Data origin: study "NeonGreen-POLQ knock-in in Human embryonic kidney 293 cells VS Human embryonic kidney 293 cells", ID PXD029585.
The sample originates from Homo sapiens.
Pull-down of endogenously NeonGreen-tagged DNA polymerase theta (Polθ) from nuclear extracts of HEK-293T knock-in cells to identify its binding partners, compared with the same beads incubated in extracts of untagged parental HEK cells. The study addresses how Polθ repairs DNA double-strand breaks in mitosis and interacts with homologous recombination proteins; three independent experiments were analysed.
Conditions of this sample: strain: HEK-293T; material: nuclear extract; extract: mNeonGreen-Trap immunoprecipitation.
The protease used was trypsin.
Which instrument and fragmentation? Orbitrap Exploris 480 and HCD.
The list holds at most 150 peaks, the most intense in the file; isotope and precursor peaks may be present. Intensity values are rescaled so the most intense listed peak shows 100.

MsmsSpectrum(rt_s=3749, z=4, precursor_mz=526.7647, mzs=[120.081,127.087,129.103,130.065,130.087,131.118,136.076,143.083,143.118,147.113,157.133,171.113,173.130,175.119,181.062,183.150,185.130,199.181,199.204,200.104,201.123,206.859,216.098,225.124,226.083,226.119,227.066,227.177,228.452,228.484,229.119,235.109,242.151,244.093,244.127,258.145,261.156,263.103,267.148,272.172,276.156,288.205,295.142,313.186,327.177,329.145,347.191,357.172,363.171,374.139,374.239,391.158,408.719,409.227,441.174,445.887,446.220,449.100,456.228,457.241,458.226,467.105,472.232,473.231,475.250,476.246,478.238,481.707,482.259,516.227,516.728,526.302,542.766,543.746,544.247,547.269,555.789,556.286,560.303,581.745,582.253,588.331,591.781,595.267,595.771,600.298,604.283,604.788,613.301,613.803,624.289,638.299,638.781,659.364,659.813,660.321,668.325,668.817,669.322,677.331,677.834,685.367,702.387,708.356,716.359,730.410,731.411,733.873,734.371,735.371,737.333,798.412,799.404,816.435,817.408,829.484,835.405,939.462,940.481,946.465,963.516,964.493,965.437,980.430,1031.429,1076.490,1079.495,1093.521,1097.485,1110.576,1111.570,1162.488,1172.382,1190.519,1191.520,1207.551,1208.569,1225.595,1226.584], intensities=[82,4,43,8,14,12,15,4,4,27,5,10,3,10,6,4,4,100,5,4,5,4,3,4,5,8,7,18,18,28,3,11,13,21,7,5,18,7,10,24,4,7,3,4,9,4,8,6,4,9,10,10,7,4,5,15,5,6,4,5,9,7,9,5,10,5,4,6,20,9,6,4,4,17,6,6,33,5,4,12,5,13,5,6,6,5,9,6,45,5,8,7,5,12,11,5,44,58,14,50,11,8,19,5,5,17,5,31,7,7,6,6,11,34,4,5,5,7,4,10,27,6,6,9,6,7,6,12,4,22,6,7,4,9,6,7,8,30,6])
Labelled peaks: 147.113 [y1], 276.156 [y2], 347.191 [y3], 475.250 [y4], 588.331 [y5], 659.364 [y6], 730.410 [y7], 829.484 [y8], 441.174 [b4], 1031.429 [b9], 516.227 [b9^2+], 1162.488 [b10], 581.745 [b10^2+], 638.299 [b11^2+], 129.103 [y1-18], 130.087 [y1-17], 258.145 [y2-18], 130.065 [y2-17^2+], 457.241 [y4-18], 458.226 [y4-17], 136.076 [imm. Y], 516.728 [b9^2+ M+1], 731.411 [y7 M+1]
Suggested sequence: STDHPKYSDMIVAAIQAEK (good, 90%)
Modifications: none; Formula: C91H146N24O31S; Share of listed intensity explained: 16%; Cleavages seen: 11 of 18; Organism: Homo sapiens; Order taken from the database: S1-H4, P5-D9
Another precursor seems to contribute: LLQDFFNGRDLNK (3+), giving 227.177 [b2], 261.156 [y2], 374.239 [y3], 702.387 [y6], 816.435 [y7], 1225.595 [y10]